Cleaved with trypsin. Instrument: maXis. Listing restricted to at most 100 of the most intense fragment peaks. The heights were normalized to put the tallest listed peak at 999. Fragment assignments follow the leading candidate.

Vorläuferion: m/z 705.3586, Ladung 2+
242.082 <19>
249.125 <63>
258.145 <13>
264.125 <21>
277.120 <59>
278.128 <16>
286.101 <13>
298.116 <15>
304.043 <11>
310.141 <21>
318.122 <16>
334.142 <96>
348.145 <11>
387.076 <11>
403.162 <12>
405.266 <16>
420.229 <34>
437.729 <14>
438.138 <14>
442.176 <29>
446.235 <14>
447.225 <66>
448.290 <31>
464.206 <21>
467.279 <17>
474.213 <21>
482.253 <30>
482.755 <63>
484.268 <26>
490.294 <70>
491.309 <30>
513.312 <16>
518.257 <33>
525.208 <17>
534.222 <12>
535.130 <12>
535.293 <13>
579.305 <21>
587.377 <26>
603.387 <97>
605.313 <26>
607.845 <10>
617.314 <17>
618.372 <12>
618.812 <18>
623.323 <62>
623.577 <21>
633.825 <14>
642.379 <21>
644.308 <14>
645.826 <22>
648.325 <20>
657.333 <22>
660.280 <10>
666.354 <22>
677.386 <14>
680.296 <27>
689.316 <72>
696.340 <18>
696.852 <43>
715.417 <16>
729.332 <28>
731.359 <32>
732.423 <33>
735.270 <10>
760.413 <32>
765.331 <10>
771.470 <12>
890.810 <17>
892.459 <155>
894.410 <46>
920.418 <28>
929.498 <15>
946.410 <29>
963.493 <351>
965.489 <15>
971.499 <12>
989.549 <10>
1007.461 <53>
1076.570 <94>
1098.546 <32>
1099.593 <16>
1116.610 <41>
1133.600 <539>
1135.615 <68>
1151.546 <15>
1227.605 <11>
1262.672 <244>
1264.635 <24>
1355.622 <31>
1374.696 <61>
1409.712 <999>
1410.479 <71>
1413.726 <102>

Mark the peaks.
249.125	a2
258.145	y2-NH3
277.120	b2
334.142	b3
437.729	y7-H2O^2
447.225	b4
482.253	y8^2
490.294	y4
518.257	b5
603.387	y5
623.323	y11-NH3^2
660.280	b6-H2O
696.340	p-H2O^2
696.852	p-NH3^2
732.423	y6
892.459	y7
920.418	b8
963.493	y8
1007.461	b9
1076.570	y9
1133.600	y10
1409.712	p

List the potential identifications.
FEGIAC(cam)EISKQK
Conf.: 99%

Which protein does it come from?
Complement component C9 (C9, P02748), residues 534 to 545.

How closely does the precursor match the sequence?
The calculated m/z is 705.3583, so the error is +0.4 ppm.

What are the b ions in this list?
b2, b3, b4, b5, b8 and b9.

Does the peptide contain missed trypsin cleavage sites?
missed=1; after K10.